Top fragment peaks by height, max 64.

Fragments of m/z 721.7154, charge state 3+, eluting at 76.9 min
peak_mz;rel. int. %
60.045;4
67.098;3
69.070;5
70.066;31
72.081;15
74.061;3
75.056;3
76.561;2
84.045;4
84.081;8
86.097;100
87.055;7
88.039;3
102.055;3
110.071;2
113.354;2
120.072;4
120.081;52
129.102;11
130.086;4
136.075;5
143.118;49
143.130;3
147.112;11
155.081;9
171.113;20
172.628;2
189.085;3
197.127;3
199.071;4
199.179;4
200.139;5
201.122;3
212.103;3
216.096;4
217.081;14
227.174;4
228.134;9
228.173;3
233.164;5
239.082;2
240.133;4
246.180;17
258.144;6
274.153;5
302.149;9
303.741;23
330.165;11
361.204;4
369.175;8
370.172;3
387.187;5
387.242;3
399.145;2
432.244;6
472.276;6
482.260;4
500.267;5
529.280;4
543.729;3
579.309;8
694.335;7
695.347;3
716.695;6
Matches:
  GISELITNPGFINLDFADVK - 99%
Modifications: none | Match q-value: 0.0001 | Protein: Cell division protein FtsZ (ftsZ, A0A3F3GWZ9) | Residues: 198-217 | Protein's organism: Fructobacillus tropaeoli | Measured neutral mass: 2162.124 Da | Order not fixed by the main ion series: G1-I2, I6-L14
Annotated peaks:
60.045  immonium S
70.066  immonium P
72.081  immonium V
74.061  y_1²⁺
84.045  immonium E-H2O
84.081  immonium K-NH3
86.097  immonium L/I
87.055  immonium N
88.039  immonium D
102.055  immonium E
120.081  immonium F
129.102  y_1-H2O
130.086  y_1-NH3
143.118  a_2
147.112  y_1
155.081  PG internal
171.113  b_2
189.085  SE-CO internal
199.071  SE-H2O internal
199.179  LI-CO internal
200.139  IN-CO internal
201.122  IS internal
212.103  NP internal
216.096  TN internal
217.081  SE internal
227.174  LI internal
228.134  IN internal
240.133  b_3-H2O
246.180  y_2
258.144  b_3
302.149  PGF internal
330.165  ISE internal
361.204  y_3
369.175  b_4-H2O
370.172  TNPG internal
387.187  b_4
432.244  y_4
472.276  a_5
482.260  b_5-H2O
500.267  b_5
579.309  y_5
694.335  y_6

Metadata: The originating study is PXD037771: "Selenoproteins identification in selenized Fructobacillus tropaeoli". The sample derives from Fructobacillus tropaeoli. Cell-free extract separated by SEC (Superdex 200) with ICP-MS detection of Se; main peak collected, reduced (DTT), alkylated (iodoacetamide), trypsin digested on filter; nanoLC C18 90 min gradient, Q Exactive HF MS/MS. Sample details: strain: CRL 2034; material: cell-free extract; medium: MRSf; time: 24 h growth; extract: size-exclusion chromatography selenium peak fraction, trypsin digest. Digestion: trypsin. Spectra from Q Exactive HF, fragmentation method HCD.